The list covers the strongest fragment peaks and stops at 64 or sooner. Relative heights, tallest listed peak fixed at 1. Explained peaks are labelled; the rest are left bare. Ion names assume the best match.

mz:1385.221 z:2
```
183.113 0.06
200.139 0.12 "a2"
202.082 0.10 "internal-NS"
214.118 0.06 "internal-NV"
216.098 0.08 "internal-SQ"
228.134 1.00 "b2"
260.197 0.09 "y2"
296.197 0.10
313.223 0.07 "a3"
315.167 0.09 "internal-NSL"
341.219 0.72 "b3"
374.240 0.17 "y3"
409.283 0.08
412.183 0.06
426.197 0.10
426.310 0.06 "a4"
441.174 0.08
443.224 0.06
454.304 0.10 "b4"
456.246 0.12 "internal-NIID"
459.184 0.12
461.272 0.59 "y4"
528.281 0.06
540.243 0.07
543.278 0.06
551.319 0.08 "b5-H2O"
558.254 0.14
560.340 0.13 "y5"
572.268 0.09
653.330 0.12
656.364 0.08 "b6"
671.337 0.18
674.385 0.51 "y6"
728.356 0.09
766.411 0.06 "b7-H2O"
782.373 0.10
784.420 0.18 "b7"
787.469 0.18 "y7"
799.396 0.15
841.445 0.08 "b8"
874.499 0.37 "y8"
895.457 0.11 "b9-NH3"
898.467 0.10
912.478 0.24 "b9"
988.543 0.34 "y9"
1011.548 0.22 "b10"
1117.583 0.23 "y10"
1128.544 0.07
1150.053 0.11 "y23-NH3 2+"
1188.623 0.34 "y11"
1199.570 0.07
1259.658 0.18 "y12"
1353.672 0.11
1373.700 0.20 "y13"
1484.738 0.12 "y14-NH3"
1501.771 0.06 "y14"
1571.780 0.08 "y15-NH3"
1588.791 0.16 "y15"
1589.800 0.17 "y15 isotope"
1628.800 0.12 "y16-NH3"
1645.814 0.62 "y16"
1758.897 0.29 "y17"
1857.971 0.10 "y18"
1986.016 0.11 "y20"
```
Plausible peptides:
- INIIDSQGAVIGSQNAAENSLNVSNLK (very strong, 99%)
PTMs: none | Formula: C116H197N35O43 | Monoisotopic mass: 2768.4305 Da | Explained intensity: 81% | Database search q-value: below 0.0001 | Protein match: Predicted carbohydrate binding protein (Fjoh_4174, A5FC88) | Residues: 909-935 | Neutral mass: 2768.427 Da | Residues whose order the peaks leave open: I1-N2, D5-S6, L26-K27

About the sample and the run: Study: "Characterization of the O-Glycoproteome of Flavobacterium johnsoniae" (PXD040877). The sample under study is from Flavobacterium johnsoniae UW101. Recorded for this sample: strain: UW101; extract: SDS-PAGE gel bands, trypsin digest. Protease for the digest: trypsin. Mass spectrometer: Orbitrap Fusion Lumos.